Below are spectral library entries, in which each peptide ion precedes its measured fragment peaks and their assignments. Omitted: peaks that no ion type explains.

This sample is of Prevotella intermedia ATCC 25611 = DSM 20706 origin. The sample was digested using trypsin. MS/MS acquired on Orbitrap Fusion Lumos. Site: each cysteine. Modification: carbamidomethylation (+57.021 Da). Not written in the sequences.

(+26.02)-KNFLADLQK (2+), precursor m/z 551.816
84.045 / 7 (imm Q-NH3)
84.081 / 23 (imm K-NH3)
86.097 / 42 (imm L/I)
101.071 / 17 (imm Q)
120.081 / 100 (imm F)
127.124 / 14 (a1)
129.103 / 55 (y1-H2O)
130.087 / 22 (y1-NH3)
147.114 / 45 (y1)
155.119 / 29 (b1)
242.152 / 6 (LQ internal)
252.136 / 6 (b2-NH3)
257.163 / 8 (y2-H2O)
258.147 / 17 (y2-NH3)
269.163 / 7 (b2)
275.173 / 9 (y2)
388.259 / 17 (y3)
399.204 / 5 (b3-NH3)
503.285 / 6 (y4)
512.289 / 5 (b4-NH3)
529.319 / 7 (b4)
543.308 / 43 (prec-NH3++)
574.327 / 8 (y5)
583.329 / 7 (b5-NH3)
600.355 / 6 (b5)
687.406 / 9 (y6)
697.378 / 5 (b6-H2O)
698.357 / 32 (b6-NH3)
715.383 / 35 (b6)
811.442 / 9 (b7-NH3)
828.468 / 9 (b7)
834.480 / 12 (y7)
931.500 / 5 (y8-NH3)
948.523 / 15 (y8)
Confidence: strong

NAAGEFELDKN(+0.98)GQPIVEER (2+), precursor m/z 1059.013
120.080 / 5 (imm F)
158.092 / 19 (a2)
175.119 / 22 (y1)
186.087 / 36 (b2)
187.071 / 7 (GE internal)
211.144 / 6 (PI internal)
229.129 / 5 (a3)
240.098 / 9 (b3-NH3)
257.124 / 21 (b3)
258.108 / 10 (AGE internal)
277.118 / 16 (EF internal)
297.119 / 5 (b4-NH3)
304.161 / 38 (y2)
314.146 / 15 (b4)
334.139 / 8 (GEF internal)
390.203 / 5 (FEL internal)
398.167 / 9 (N(+0.98)GQP internal)
405.176 / 5 (AGEF internal)
415.193 / 7 (y3-H2O)
426.162 / 9 (b5-NH3)
433.204 / 31 (y3)
439.255 / 5 (PIVE internal)
443.188 / 18 (b5)
463.182 / 7 (GEFE internal)
532.272 / 22 (y4)
585.810 / 5 (y10++)
590.255 / 5 (b6)
645.355 / 5 (y5)
702.274 / 10 (b7-NH3)
719.299 / 9 (b7)
725.384 / 8 (y6-NH3)
742.409 / 100 (y6)
764.385 / 5 (y13++)
837.920 / 15 (y14++)
870.465 / 7 (y7)
902.442 / 5 (y15++)
927.488 / 86 (y8)
930.952 / 12 (y16++)
966.469 / 12 (y17++)
966.972 / 19 (y17++ 13C)
1001.989 / 7 (y18++)
1042.515 / 61 (y9)
1050.005 / 6 (prec-H2O++)
1050.501 / 20 (prec-NH3++)
1153.592 / 5 (y10-NH3)
1170.609 / 66 (y10)
1190.531 / 11 (b11)
1268.614 / 7 (y11-NH3)
1285.636 / 61 (y11)
1375.612 / 11 (b13)
1398.721 / 38 (y12)
1509.752 / 7 (y13-H2O)
1527.760 / 30 (y13)
1674.829 / 22 (y14)
1803.869 / 5 (y15)
1860.898 / 11 (y16)
Confidence: very strong

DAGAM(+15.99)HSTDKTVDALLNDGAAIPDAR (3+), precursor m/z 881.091
110.071 / 29 (imm H)
159.076 / 11 (a2)
173.128 / 26 (TV-CO internal)
175.119 / 47 (y1)
183.113 / 8 (TV-H2O internal)
187.071 / 13 (b2)
201.124 / 26 (TV internal)
213.086 / 9 (PD internal)
217.082 / 10 (TD internal)
228.134 / 10 (LN internal)
244.093 / 14 (b3)
246.156 / 100 (y2)
286.139 / 9 (VDA internal)
315.130 / 14 (b4)
441.212 / 16 (y4-NH3)
458.236 / 37 (y4)
557.236 / 15 (b11-H2O++)
566.240 / 10 (b11++)
571.323 / 9 (y5)
642.359 / 23 (y6)
708.809 / 10 (b14++)
713.396 / 11 (y7)
770.417 / 73 (y8)
885.443 / 37 (y9)
902.336 / 15 (b9)
966.430 / 35 (b10-CH4SO)
999.486 / 66 (y10)
1112.572 / 41 (y11)
1225.656 / 14 (y12)
1296.687 / 11 (y13)
Confidence: strong
Not ruled out: DAGAMH(+15.99)STDKTVDALLNDGAAIPDAR - very weak